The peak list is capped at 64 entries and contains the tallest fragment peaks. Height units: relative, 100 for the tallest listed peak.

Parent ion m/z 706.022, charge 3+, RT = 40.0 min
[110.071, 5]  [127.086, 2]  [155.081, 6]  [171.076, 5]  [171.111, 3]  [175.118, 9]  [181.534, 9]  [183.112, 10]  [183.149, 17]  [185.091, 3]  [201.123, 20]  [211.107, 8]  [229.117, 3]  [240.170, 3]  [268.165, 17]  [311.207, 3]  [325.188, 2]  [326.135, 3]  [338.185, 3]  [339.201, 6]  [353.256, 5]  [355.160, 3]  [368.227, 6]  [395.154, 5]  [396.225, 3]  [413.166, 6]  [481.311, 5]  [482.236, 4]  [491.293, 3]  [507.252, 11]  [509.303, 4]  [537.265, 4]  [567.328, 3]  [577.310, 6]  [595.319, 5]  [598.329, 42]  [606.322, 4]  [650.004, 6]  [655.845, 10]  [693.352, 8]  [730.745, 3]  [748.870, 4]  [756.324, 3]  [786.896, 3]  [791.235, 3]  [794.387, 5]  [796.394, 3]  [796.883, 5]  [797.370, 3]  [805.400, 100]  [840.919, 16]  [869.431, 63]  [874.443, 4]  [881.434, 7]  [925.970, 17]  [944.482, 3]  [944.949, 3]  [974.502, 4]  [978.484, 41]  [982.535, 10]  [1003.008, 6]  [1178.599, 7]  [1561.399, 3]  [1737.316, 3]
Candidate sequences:
* EVDSLGSIHSIPSTSVSTGSR - 0.99
Monoisotopic mass: 2115.0444 Da
Bonds covered: 10 of 20
Organism: Mus musculus
Measured neutral mass: 2115.044 Da
Order not fixed by the main ion series: E1-V2, D3-L5, G6-H9, S10-I11, S17-S20
Peak labels:
- 110.071: imm(H)
- 171.111: internal-LG
- 175.118: y1
- 185.091: internal-PS
- 201.123: a2
- 211.107: b2-H2O
- 229.117: b2
- 326.135: b3-H2O
- 338.185: internal-SIH
- 413.166: b4-H2O
- 507.252: y5
- 606.322: y6
- 693.352: y7
- 786.896: y16++
- 794.387: y8
- 796.394: b16-H2O++
- 805.400: b16++
- 881.434: y9
- 944.482: y19++
- 978.484: y10
- 1178.599: y12

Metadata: The sample material stems from Mus musculus. Experimental condition: material: liver extracellular matrix scaffold; genotype: wild type (Mfap2+/+ littermate); treatment: carbon tetrachloride (CCl4) injection; time: 8 weeks of CCl4; extract: decellularized insoluble matrix, in-solution digest. For digestion, trypsin was used. The mass spectrometer used was LTQ Orbitrap Elite, with HCD as the fragmentation method.